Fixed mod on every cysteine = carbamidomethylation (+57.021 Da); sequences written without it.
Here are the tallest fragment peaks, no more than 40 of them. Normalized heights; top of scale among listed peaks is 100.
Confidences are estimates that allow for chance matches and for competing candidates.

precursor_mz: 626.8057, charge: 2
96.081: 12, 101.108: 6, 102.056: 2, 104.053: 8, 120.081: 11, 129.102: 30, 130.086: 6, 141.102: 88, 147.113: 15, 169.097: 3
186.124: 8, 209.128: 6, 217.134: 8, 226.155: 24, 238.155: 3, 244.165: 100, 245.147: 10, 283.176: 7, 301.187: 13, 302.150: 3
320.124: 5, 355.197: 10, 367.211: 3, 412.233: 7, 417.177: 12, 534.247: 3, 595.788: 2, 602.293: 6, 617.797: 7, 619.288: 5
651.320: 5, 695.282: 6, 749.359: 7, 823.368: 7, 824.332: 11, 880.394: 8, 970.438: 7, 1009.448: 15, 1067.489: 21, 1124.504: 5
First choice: unknown
Precursor neutral mass: 1251.597 Da

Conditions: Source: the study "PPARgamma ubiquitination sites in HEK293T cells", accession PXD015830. Source organism: Homo sapiens. The sample: strain: HEK293T. Proteolysis was carried out with trypsin. Acquired on Q Exactive.